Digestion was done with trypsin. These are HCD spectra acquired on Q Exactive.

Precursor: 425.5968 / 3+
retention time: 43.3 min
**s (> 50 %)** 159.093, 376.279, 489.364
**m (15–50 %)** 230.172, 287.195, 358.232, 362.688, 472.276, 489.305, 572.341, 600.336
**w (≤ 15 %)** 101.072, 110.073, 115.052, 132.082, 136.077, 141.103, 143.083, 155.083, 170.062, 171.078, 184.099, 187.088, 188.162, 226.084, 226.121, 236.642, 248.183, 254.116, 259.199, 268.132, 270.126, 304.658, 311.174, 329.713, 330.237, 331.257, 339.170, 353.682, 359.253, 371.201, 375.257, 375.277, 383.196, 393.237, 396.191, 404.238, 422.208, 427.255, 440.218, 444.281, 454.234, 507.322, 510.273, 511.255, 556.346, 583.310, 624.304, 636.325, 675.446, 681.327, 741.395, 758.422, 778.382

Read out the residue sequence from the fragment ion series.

For the precursor at m/z 425.5968 in charge state 3+, the neutral mass is 1273.769 Da.

y-ion ladder, read starting at the C-terminus, from H2O plus a proton (19.018):
y1 376.279: +357.261 = K(+229.16)
y2 489.364: +113.085 = L/I
y3 675.446: +186.082 = W
From the last y ion up to MH+: 599.33 = a gap, not read here

b ions read from the N-terminal end; the starting point is a proton (1.007):
b1 287.195: +286.188 = G with the terminal +229.16
b2 358.232: +71.037 = A
b3 472.276: +114.044 = N
b4 600.336: +128.060 = Q
Beyond the last b ion, up to the whole peptide (MH+, less water): 656.43 = a gap, not read here

The peptide [TMT6plex]-GANQWIK[TMT6plex] is the match, with a theoretical mass of 1273.755 Da. The mass differences alone cannot distinguish L from I.

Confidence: confident
Ion assignments:
mz,ion
159.093,immonium W
376.279,y(1)+
489.364,y(2)+
472.276,b(3)+
600.336,b(4)+
358.232,b(2)+
230.172,whole tag
572.341,a(4)+
287.195,b(1)+
330.237,a(2)+
444.281,a(3)+
101.072,immonium Q
675.446,y(3)+
583.310,b(4)-NH3+
259.199,a(1)+
329.713,y(3)-NH3++
359.253,y(1)-NH3+